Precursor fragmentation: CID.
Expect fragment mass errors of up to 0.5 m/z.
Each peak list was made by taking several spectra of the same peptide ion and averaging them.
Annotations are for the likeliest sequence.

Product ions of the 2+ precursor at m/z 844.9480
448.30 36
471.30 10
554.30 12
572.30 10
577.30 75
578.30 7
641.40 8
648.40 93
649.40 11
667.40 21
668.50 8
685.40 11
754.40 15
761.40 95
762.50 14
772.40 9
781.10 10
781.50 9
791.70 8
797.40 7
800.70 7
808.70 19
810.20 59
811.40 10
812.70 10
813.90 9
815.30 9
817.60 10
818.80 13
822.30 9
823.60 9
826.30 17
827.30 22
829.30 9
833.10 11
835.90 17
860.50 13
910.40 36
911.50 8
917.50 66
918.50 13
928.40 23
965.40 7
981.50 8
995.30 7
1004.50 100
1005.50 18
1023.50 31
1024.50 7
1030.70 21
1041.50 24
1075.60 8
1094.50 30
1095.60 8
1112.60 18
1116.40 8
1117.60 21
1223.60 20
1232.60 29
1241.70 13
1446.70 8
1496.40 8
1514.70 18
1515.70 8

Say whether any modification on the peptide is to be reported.
Yes; carbamidomethylation on C13.

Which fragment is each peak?
m/z 448.30: y3
m/z 577.30: y4
m/z 648.40: y5
m/z 761.40: y6
m/z 860.50: y7
m/z 917.50: y8
m/z 1004.50: y9
m/z 1117.60: y10
m/z 1232.60: y11
m/z 1446.70: y13
m/z 572.30: b5
m/z 685.40: b6
m/z 772.40: b7
m/z 829.30: b8
m/z 928.40: b9
m/z 1041.50: b10
m/z 1112.60: b11
m/z 1241.70: b12
m/z 1514.70: b14
m/z 554.30: b5-H2O
m/z 667.40: b6-H2O
m/z 754.40: b7-H2O
m/z 910.40: b9-H2O
m/z 1023.50: b10-H2O
m/z 1094.50: b11-H2O
m/z 1223.60: b12-H2O
m/z 835.90: precursor-H2O^2
m/z 578.30: y4 iso1
m/z 649.40: y5 iso1
m/z 668.50: b6-H2O iso1
m/z 762.50: y6 iso1
m/z 911.50: b9-H2O iso1
m/z 918.50: y8 iso1
m/z 1005.50: y9 iso1
m/z 1024.50: b10-H2O iso1
m/z 1095.60: b11-H2O iso1
m/z 1515.70: b14 iso1

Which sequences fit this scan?
IETIDISGVLAEC[+57.0215]IR (prob. 99%)

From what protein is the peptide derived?
Ribose-phosphate pyrophosphokinase 2 (SPCC1620.06c, O94413), residues 290 to 304.